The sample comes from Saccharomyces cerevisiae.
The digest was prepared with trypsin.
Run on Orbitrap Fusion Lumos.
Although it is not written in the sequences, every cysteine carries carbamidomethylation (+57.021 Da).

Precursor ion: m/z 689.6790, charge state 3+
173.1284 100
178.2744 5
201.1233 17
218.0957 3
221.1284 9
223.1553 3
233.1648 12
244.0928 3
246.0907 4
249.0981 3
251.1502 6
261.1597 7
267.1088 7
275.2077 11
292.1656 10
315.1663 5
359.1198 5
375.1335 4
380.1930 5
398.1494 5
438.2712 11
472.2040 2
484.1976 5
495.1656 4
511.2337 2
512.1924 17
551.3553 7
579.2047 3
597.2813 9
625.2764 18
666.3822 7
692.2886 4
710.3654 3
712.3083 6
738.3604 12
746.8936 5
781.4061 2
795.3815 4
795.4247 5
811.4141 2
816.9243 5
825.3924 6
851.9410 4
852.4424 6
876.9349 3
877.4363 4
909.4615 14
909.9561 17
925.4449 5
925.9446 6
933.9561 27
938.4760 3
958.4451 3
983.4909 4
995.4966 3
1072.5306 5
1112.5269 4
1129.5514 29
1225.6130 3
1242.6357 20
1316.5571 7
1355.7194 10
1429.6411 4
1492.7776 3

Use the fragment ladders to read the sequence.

With m/z 689.6790 and charge 3+, the precursor has a neutral mass of 2066.015 Da.

y-ion series, C-terminus onward, starting at 19.018 (water plus a proton):
y2 275.2077: +256.1899 = possibly K + K
y3 438.2712: +163.0635 = Y
y4 551.3553: +113.0841 = L/I
y5 666.3822: +115.0269 = D
y6 795.4247: +129.0425 = E
y7 909.4615: +114.0368 = N
y8 1072.5306: +163.0691 = Y
y9 1129.5514: +57.0208 = G
y10 1242.6357: +113.0843 = L/I
y11 1355.7194: +113.0837 = L/I
y12 1492.7776: +137.0582 = H
Going from the last y ion to the whole peptide (MH+): 574.24 = an unread stretch

b ladder from the N-terminus, baseline proton = 1.007:
b2 201.1233: +200.1160 = a gap that may be L/I + S, or T + V (this step gives no order)
b3 315.1663: +114.0430 = N
b? 712.3083: +397.1420 = an unread stretch
b? 825.3924: +113.0841 = L/I
b? 938.4760: +113.0836 = L/I
b? 995.4966: +57.0206 = G

Between the cleavages of b 315.1663 and y 1492.7776, by the precursor mass: 260.09 = a gap that may be E + M (this step gives no order)

Partial sequence: <200.1160>N<260.09>HLLGYNEDLY<256.1899>. L stands for leucine or isoleucine, which have the same mass.

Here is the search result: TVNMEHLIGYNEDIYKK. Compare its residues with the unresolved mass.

TV weighs 200.116, for the gap of 200.1160.
ME weighs 260.083, for the gap of 260.09.
KK weighs 256.190, for the gap of 256.1899.
The peptide's calculated mass is 2066.014 Da.

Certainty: 0.99
Annotation: 173.1284 -> a2, 201.1233 -> b2, 218.0957 -> int NM-CO, 223.1553 -> int HL-CO, 244.0928 -> int NE, 246.0907 -> int NM, 249.0981 -> int EH-H2O, 251.1502 -> int HL, 267.1088 -> int EH, 275.2077 -> y2, 292.1656 -> int YK, 315.1663 -> b3, 359.1198 -> int NED, 375.1335 -> int NME, 380.1930 -> int EHL, 398.1494 -> int MEH, 438.2712 -> y3, 472.2040 -> int NEDI, 511.2337 -> int MEHL, 512.1924 -> int NMEH, 551.3553 -> y4, 666.3822 -> y5, 712.3083 -> b6, 746.8936 -> y12++, 795.4247 -> y6, 811.4141 -> y13++, 825.3924 -> b7, 876.9349 -> y14++, 877.4363 -> y14++ M+1, 909.4615 -> y7, 925.4449 -> y15-NH3++, 925.9446 -> y15-NH3++ M+1, 933.9561 -> y15++, 938.4760 -> b8, 983.4909 -> y16++, 995.4966 -> b9, 1072.5306 -> y8, 1112.5269 -> y9-NH3, 1129.5514 -> y9, 1225.6130 -> y10-NH3, 1242.6357 -> y10, 1355.7194 -> y11, 1492.7776 -> y12